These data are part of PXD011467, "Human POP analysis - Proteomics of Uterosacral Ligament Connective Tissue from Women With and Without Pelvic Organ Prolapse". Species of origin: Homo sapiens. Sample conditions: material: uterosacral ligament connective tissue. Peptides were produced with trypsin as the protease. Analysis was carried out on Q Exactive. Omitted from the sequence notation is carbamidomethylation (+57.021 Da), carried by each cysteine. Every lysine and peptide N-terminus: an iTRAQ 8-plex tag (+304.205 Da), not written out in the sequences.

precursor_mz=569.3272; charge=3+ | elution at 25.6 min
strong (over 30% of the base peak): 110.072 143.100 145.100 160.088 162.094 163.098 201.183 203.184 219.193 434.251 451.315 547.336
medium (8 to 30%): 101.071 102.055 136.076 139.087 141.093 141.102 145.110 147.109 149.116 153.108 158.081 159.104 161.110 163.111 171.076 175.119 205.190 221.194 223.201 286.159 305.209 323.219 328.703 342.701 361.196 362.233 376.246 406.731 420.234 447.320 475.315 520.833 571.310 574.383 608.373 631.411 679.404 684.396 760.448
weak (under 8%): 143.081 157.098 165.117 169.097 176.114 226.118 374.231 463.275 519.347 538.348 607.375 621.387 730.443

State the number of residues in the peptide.
Number of residues: 9.

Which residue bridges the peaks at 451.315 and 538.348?
A residue mass of 87.032, that of serine (S), matches the observed gap of 87.033.

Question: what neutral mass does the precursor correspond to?
1704.960 Da; that is (m/z − 1.00728) times 3.

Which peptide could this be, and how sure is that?
1) EHIQLNESK: very strong, 99%

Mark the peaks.
101.071 -> Q immonium | 102.055 -> E immonium | 110.072 -> H immonium | 286.159 -> b2^2 | 305.209 -> whole tag | 342.701 -> b3^2 | 406.731 -> b4^2 | 434.251 -> b1 | 451.315 -> y1 | 463.275 -> b5^2 | 538.348 -> y2 | 571.310 -> b2 | 684.396 -> b3

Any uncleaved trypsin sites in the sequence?
The peptide contains none.

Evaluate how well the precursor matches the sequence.
The m/z should be 569.3279 in theory, so the error is -1.3 ppm.